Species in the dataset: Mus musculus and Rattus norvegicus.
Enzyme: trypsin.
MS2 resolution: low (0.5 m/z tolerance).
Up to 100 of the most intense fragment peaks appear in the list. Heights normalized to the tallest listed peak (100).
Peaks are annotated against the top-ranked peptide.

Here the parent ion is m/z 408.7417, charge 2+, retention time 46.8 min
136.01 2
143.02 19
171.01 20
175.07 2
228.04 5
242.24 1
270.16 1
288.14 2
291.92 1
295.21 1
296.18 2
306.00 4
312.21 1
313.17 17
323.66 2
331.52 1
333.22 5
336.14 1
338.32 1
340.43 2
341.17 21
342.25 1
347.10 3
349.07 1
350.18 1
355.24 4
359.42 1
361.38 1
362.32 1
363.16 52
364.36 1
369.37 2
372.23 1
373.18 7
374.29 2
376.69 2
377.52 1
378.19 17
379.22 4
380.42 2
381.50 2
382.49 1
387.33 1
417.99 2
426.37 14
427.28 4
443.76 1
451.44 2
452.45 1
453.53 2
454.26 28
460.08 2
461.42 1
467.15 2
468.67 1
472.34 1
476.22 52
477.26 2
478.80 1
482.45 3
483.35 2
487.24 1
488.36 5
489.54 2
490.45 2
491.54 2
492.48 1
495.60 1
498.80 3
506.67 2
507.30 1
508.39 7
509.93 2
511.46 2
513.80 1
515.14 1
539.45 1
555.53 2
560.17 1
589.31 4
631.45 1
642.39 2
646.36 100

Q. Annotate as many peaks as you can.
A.
* 143.02 = a2+
* 171.01 = b2+
* 175.07 = y1+
* 228.04 = b3+
* 313.17 = a4+
* 323.66 = y6++
* 341.17 = b4+
* 363.16 = y3+
* 373.18 = y7++
* 426.37 = a5+
* 454.26 = b5+
* 476.22 = y4+
* 477.26 = y4+ isotope
* 589.31 = y5+
* 646.36 = y6+

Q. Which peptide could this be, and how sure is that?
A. AVGLLGMR, near certain